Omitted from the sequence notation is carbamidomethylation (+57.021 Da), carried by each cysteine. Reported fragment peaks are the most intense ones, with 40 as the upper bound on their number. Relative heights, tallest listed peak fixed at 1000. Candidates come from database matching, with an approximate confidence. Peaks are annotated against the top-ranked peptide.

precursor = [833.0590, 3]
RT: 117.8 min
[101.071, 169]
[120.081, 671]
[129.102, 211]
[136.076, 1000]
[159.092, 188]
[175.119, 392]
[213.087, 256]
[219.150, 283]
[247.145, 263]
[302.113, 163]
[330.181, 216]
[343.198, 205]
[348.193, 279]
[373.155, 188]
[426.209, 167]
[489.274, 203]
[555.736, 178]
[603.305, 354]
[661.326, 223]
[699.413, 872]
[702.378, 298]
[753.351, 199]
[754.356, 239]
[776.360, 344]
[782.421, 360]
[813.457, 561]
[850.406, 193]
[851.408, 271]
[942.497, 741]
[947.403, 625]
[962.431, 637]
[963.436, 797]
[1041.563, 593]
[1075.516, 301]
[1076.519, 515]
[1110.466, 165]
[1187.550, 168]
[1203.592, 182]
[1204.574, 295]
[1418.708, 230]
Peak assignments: 175.12 y1 +R, 489.27 y4 +SQV, 699.41 y6 +PI, 813.46 y7 +N, 942.50 y8 +E, 1041.56 y9 +V, 947.40 b8, 1110.47 b9 +Y, 101.07 imm(Q), 136.08 imm(Y)
Candidate: VLM(+15.99)EDDDLYSCVVENPISQVR
Est. probability: 90%
PTMs: oxidation on M3; Elemental formula: C105H169N27O39S2; Share of listed intensity explained: 37%; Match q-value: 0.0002; Protein's organism: Mus musculus; Neutral mass: 2496.155 Da; Residues the ladder does not order: V1-L8, S10-V12, P16-I17, S18-V20

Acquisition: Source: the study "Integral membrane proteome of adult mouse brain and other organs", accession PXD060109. The sample under study is from Mus musculus. The sample: genotype: wild type; material: forebrain; extract: integral membrane fraction (carbonate-extracted); time: adult. The protease used was trypsin.